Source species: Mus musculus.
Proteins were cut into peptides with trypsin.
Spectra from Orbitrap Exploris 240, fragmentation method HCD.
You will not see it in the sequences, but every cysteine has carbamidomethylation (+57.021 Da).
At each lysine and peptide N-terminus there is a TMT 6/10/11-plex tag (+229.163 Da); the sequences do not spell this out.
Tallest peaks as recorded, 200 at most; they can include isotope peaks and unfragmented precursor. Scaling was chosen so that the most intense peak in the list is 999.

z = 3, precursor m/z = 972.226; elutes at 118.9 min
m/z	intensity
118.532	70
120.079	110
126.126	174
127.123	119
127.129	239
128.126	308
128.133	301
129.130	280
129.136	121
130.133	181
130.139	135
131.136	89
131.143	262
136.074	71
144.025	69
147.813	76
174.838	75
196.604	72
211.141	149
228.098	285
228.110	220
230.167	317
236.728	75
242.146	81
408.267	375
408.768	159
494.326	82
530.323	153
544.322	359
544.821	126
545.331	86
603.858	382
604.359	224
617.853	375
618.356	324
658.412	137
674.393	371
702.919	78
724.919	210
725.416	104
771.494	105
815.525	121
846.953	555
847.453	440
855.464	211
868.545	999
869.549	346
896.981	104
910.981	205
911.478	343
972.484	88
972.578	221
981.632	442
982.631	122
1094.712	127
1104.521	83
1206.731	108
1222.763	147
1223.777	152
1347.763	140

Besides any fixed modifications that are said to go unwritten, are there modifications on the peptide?
No, none.

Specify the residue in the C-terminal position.
The residue is arginine (R).

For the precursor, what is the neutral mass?
A neutral mass of 2913.656 Da follows from (m/z − 1.00728) × 3.

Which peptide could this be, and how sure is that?
1) LKDQGSFLTEDQILPLLLGISR (confidence 0.99)

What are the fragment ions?
F immonium: 120.079
tag reporter: 126.126
tag reporter: 127.123
tag reporter: 127.129
tag reporter: 128.126
tag reporter: 128.133
tag reporter: 129.130
tag reporter: 129.136
tag reporter: 130.133
tag reporter: 130.139
tag reporter: 131.136
tag reporter: 131.143
int LP: 211.141
tag ion: 230.167
int QI: 242.146
b3^2: 408.267
b3^2+i: 408.768
int PLLLG: 494.326
b6^2: 544.322
b6^2+i: 544.821
b7^2: 617.853
b7^2+i: 618.356
y6: 658.412
b8^2: 674.393
b9^2: 724.919
b9^2+i: 725.416
y7: 771.494
b3: 815.525
b11^2: 846.953
b11^2+i: 847.453
y8: 868.545
y8+i: 869.549
b12^2: 910.981
b12^2+i: 911.478
y9: 981.632
y9+i: 982.631
y10: 1094.712
y11: 1222.763
y11+i: 1223.777
b8: 1347.763

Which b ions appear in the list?
b3, b6, b7, b8, b9, b11 and b12.